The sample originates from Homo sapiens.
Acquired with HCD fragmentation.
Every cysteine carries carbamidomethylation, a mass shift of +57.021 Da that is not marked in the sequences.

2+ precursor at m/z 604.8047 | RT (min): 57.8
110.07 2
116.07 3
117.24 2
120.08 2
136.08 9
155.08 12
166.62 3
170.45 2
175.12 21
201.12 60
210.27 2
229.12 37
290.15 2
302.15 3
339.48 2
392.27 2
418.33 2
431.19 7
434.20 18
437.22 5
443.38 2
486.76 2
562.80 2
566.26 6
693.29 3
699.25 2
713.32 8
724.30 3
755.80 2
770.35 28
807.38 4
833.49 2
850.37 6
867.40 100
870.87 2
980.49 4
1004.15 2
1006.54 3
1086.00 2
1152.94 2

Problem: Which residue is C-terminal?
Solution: R = arginine.

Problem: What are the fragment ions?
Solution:
- y1 +R, 175.12
- y2 +D, 290.15
- y3 +F, 437.22
- y4 +E, 566.26
- y5 +F, 713.32
- y6 +G, 770.35
- y7 +P, 867.40
- y7(2+), 434.20
- y8 +I, 980.49
- b2 +DI, 229.12
- y7-17, 850.37
- a2, 201.12
- internal PG, 155.08
- internal PGF, 302.15
- internal PGFE, 431.19
- internal PGFEFD, 693.29
- immonium F, 120.08

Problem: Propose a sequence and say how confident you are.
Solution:
* DIIPGFEFDR, probability 0.99

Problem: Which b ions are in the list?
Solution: b2.